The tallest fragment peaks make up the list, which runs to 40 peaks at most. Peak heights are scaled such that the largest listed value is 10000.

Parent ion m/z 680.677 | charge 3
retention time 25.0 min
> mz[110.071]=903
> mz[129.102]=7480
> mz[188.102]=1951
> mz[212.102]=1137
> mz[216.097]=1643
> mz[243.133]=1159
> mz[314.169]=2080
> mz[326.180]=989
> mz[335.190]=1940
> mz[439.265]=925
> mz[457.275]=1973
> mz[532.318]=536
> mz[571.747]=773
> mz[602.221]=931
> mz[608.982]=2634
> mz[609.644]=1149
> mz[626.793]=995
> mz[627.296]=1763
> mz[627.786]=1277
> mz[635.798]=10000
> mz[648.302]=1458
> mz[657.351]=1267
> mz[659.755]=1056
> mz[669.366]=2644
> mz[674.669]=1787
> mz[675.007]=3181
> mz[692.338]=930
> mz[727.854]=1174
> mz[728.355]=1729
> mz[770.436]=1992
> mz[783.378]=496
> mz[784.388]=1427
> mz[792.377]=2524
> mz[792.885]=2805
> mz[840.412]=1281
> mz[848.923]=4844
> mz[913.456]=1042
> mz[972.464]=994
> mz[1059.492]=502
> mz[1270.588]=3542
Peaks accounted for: 635.798 y11^2, 129.102 y1-H2O, 848.923 y15^2, 1270.588 y11, 675.007 p-NH3^3, 792.885 y14^2 13C, 669.366 y5, 608.982 y16^3, 792.377 y14^2, 314.169 int. LEA, 770.436 b7, 457.275 b4, 188.102 a2, 335.190 y5^2, 674.669 p-H2O^3, 728.355 y13^2 13C, 216.097 b2, 840.412 y15-NH3^2, 657.351 b6, 727.854 y13^2, 243.133 int. LE, 212.102 int. PN, 626.793 y11-H2O^2, 972.464 y8, 326.180 b3-H2O, 602.221 int. PNSGMD, 692.338 y12^2, 439.265 b4-H2O, 110.071 imm. H, 532.318 y4, 1059.492 y9, 783.378 y14-H2O^2
Suggested sequence: NTKLEAIPNSGMDHTQRK (prob. 99%)
Modifications: none
Formula: C84H142N28O29S
Calculated monoisotopic mass: 2039.0218 Da
Share of listed intensity explained: 87%
Backbone bonds with an ion: 10 of 17
Protein: Choline transporter-like protein 1 (SLC44A1, Q8WWI5)
Precursor neutral mass: 2039.009 Da
Residues whose order the peaks leave open: N1-T2, P8-N9, G11-D13, T15-K18

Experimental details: Source organism: Homo sapiens. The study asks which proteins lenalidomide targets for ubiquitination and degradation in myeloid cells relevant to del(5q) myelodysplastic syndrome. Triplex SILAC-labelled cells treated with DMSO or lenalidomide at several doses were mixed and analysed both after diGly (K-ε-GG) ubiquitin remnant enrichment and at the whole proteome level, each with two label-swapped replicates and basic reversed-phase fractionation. Sample details: extract: whole proteome; method: triplex SILAC (light/medium/heavy), basic reversed-phase fractionation, Q Exactive; silac mix: light lenalidomide 1 uM, medium lenalidomide 10 uM, heavy DMSO; fraction: 21. Proteins were subjected to digestion with trypsin. Fragmentation was carried out by HCD.